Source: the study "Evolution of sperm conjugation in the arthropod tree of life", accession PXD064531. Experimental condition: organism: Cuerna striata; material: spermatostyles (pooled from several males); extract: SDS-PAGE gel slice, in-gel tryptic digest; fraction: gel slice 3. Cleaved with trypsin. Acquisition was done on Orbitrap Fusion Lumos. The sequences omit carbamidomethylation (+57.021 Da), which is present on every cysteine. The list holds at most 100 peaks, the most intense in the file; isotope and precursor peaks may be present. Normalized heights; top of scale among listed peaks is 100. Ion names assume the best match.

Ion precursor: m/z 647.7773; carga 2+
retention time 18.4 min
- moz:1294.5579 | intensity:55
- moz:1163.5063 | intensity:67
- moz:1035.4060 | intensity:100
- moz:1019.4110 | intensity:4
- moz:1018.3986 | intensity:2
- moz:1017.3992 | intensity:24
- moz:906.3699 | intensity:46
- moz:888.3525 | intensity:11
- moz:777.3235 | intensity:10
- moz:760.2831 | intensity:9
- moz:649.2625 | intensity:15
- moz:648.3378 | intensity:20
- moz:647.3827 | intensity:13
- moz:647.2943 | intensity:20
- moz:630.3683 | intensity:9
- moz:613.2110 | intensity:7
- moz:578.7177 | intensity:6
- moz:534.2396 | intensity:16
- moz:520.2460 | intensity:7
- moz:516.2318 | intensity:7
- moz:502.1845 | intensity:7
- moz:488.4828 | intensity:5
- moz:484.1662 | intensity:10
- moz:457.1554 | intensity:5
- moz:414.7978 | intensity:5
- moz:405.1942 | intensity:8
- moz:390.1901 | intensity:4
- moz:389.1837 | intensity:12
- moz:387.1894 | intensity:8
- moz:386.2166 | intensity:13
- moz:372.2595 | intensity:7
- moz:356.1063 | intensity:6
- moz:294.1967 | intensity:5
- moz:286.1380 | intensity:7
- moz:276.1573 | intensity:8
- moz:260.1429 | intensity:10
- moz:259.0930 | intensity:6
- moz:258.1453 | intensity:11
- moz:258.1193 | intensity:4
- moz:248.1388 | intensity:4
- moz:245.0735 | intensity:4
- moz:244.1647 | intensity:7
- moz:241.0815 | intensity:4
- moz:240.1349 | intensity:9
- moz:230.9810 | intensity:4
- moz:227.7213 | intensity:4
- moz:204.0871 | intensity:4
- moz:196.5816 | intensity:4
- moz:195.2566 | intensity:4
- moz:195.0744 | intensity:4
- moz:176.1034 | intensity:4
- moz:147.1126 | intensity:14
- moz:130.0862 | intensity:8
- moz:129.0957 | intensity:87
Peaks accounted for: 147.1126: y1 +K | 276.1573: y2 +E | 405.1942: y3 +E | 534.2396: y4 +E | 777.3235: y6 +QD | 906.3699: y7 +E | 1035.4060: y8 +E | 1163.5063: y9 +K | 260.1429: b2 +MK | 389.1837: b3 +E | 1019.4110: b8 | 130.0862: y1-17 | 258.1453: y2-18 | 387.1894: y3-18 | 516.2318: y4-18 | 888.3525: y7-18 | 1017.3992: y8-18 | 241.0815: int(EE-18) | 259.0930: int(EE) | 390.1901: b3 M+1 | 1018.3986: y8-18 M+1
Candidate sequences:
  MKEEQDEEEK (prob. 99%)
Modifications: none
Elemental formula: C51H83N13O24S
Precursor mass error: +0.5 ppm
Matched intensity: 51%
Order taken from the database: Q5-D6